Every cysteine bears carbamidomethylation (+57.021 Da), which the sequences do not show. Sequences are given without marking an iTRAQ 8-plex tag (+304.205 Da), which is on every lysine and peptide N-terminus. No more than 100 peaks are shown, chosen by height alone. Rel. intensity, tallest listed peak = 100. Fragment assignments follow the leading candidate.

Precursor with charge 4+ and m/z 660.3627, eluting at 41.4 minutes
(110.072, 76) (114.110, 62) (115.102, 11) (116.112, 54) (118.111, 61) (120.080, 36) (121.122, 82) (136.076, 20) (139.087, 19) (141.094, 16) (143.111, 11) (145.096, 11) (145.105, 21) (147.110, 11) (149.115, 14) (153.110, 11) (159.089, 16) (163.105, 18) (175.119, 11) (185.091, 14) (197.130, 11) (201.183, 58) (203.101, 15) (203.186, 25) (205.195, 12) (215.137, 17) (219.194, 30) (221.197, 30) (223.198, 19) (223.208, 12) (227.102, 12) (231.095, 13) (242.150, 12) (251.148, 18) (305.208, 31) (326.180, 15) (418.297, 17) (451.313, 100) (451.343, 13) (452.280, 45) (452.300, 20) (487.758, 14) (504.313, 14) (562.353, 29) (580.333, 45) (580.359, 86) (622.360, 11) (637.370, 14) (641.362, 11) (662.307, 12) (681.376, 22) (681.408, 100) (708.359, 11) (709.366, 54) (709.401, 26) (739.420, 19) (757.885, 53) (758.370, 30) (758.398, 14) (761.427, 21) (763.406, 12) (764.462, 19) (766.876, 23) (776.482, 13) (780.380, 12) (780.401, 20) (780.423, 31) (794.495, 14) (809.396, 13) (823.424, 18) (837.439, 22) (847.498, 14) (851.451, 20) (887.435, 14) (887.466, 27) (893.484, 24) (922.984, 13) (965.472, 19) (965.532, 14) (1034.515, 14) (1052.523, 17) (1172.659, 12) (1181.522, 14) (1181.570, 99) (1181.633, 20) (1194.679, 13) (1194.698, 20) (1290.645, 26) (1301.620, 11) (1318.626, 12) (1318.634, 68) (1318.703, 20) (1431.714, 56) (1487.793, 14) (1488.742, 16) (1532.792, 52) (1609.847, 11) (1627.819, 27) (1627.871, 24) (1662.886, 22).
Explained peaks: y1 +K at 451.313, y2 +E at 580.359, y3 +T at 681.408, y4 +L at 794.495, y15++ at 965.532, b1 +F at 452.280, b2 +Q at 580.333, b4 +EA at 780.423, b5 +A at 851.451, b7 +NS at 1052.523, b8 +E at 1181.570, b9 +H at 1318.634, b10 +L at 1431.714, b11 +T at 1532.792, b11++ at 766.876, b12++ +L at 823.424, b13++ +Q at 887.466, b14++ +A at 922.984, y2-H2O at 562.353, y4-H2O at 776.482, b4-NH3 at 763.406, b7-H2O at 1034.515, b9-NH3 at 1301.620, b11-H2O++ at 757.885, b11-NH3++ at 758.370, b12-H2O at 1627.819, a3 at 681.376, internal-LT-H2O at 197.130, internal-LT at 215.137, internal-LQ at 242.150, internal-HL at 251.148, immonium H at 110.072, tag reporter at 114.110, tag reporter at 115.102, tag reporter at 116.112, tag reporter at 118.111, tag reporter at 121.122
Proposed sequence: FQEAANSEHLTLQALTEK
Confidence: 0.99
Mods: only the fixed ones
Formula: C102[13C]14H188N30[15N]2O37
Monoisotopic mass: 2637.4224 Da
Error: -0.2 ppm
Bonds covered: 16 of 17
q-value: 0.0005
Protein match: Cytoskeleton associated protein 4 (CKAP4, A0ABI7ZVG0)
Precursor neutral mass: 2637.422 Da
Order not shown by the fragments: N6-S7

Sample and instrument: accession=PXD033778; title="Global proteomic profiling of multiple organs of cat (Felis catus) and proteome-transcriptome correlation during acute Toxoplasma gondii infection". Sample species: Felis catus. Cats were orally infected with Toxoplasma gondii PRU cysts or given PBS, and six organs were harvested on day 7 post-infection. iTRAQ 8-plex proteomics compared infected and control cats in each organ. Recorded for this sample: time: 7 days post-infection. The proteins were cleaved with trypsin. Measured on TripleTOF 5600.